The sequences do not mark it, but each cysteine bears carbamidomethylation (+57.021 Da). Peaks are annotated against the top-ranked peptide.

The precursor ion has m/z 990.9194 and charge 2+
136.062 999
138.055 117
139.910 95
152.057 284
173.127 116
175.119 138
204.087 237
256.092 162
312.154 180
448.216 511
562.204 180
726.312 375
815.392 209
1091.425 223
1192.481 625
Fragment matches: a2 = 173.127; y1 = 175.119; y4 = 448.216; y6 = 726.312; y9 = 1091.425; y10 = 1192.481
Leading candidate: VTDTDGTVTSYDYDSEGR, 90%
PTMs: none
Theoretical neutral mass: 1979.8232 Da
Error: +0.5 ppm
Share of listed intensity explained: 45%
Bond coverage: 5 of 17
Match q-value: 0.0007
Residues the ladder does not order: V1-V8, S10-D12, Y13-D14, S15-G17

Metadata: Proteomics-type runs of Bacillus samples. Sample details: organism: Bacillus sp. Protease for the digest: trypsin.